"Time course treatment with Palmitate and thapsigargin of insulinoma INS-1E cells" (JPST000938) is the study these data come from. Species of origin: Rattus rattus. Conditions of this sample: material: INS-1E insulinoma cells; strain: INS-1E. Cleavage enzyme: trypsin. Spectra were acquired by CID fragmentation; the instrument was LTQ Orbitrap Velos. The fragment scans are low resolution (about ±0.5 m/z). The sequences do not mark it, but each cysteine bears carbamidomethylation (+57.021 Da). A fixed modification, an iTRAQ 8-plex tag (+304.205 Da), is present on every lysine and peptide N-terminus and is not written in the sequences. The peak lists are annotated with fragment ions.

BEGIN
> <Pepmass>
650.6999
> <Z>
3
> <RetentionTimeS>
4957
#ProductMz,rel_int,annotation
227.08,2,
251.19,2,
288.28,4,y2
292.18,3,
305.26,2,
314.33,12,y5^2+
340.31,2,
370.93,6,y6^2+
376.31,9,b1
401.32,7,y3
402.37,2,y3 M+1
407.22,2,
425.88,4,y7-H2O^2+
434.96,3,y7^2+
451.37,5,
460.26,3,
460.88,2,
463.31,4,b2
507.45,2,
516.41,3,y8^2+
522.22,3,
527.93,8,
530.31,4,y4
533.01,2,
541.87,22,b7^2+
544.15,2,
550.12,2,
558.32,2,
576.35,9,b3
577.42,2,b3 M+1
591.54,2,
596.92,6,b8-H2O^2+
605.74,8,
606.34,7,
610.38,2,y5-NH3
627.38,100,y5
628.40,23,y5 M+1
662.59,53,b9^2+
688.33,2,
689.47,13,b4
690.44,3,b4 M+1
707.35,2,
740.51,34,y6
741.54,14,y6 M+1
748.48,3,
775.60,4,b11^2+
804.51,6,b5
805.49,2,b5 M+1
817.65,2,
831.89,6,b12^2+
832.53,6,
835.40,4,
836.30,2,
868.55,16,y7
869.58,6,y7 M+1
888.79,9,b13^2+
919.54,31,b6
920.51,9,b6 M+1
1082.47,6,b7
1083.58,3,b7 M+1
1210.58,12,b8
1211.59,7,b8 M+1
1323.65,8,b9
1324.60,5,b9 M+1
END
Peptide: ASLLDDYQLPEILR
Estimated confidence: 99%
Other possibilities: -
PTMs: only the fixed ones; Monoisotopic mass: 1949.0776 Da; Intensity explained: 86%; Bond coverage: 13 of 13; Measured neutral mass: 1949.078 Da; Order not shown by the fragments: none